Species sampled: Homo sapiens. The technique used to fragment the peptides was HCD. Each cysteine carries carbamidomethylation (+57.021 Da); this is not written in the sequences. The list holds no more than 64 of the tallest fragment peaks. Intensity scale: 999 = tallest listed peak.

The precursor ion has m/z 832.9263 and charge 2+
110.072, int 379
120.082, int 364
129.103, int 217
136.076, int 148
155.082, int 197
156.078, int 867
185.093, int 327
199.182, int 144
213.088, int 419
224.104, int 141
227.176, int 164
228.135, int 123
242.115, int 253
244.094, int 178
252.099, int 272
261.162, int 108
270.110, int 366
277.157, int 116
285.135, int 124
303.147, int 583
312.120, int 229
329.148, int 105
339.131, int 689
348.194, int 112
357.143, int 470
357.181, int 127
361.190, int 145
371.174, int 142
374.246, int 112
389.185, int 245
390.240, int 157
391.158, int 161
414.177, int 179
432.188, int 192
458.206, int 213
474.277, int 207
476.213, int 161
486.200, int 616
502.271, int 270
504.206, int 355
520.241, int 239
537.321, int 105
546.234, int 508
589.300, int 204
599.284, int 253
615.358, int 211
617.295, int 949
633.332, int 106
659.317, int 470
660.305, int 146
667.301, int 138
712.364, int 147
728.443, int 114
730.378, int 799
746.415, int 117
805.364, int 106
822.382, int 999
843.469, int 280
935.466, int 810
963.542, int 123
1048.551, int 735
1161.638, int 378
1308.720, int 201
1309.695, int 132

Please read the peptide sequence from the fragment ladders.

Precursor m/z = 832.9263, charge = 2+, neutral mass = 1663.838 Da.

y series, read from the C-terminus, starting from water plus a proton (19.018):
y1 156.078: +137.060 = H
y2 303.147: +147.069 = F
y3 432.188: +129.041 = E
y4 546.234: +114.046 = N
y5 659.317: +113.083 = L/I
y6 822.382: +163.065 = Y
y7 935.466: +113.084 = L/I
y8 1048.551: +113.085 = L/I
y9 1161.638: +113.087 = L/I
MH+ exceeds the last y ion by 503.21, corresponding to an unresolved gap

b ions: N-terminus first, starting mass one proton (1.007):
b2 213.088: +212.081 = possibly D + P
b3 270.110: +57.022 = G
b4 357.143: +87.033 = S
b5 504.206: +147.063 = F
b6 617.295: +113.089 = L/I
b7 730.378: +113.083 = L/I
b8 843.469: +113.091 = L/I

Partial sequence: <gap 212.081>GSFLLLYLNEFH. L = Leu or Ile.

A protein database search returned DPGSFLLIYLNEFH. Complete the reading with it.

212.081 Da is DP, whose residues add up to 212.080.
Whole peptide: calculated 1663.825 Da, measured 1663.838.

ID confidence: confident, 99%
Peaks accounted for: y1 = 156.078 | y2 = 303.147 | y3 = 432.188 | y4 = 546.234 | y5 = 659.317 | y6 = 822.382 | y7 = 935.466 | y8 = 1048.551 | y9 = 1161.638 | b2 = 213.088 | b3 = 270.110 | b4 = 357.143 | b5 = 504.206 | b6 = 617.295 | b7 = 730.378 | b8 = 843.469 | y2-H2O = 285.135 | y3-H2O = 414.177 | b3-H2O = 252.099 | b4-H2O = 339.131 | b5-H2O = 486.200 | b6-H2O = 599.284 | b7-H2O = 712.364 | a2 = 185.093 | a3 = 242.115 | a4 = 329.148 | a5 = 476.213 | a6 = 589.300 | int(PG) = 155.082 | int(LL-CO) = 199.182 | int(LL) = 227.176 | int(LN) = 228.135 | int(NE) = 244.094 | int(FL) = 261.162 | int(IY) = 277.157 | int(SFL) = 348.194 | int(LNE) = 357.181 | int(FLL) = 374.246 | int(PGSF) = 389.185 | int(LIY) = 390.240 | int(PGSFL) = 502.271 | int(YLNE) = 520.241 | immonium H = 110.072 | immonium F = 120.082 | immonium Y = 136.076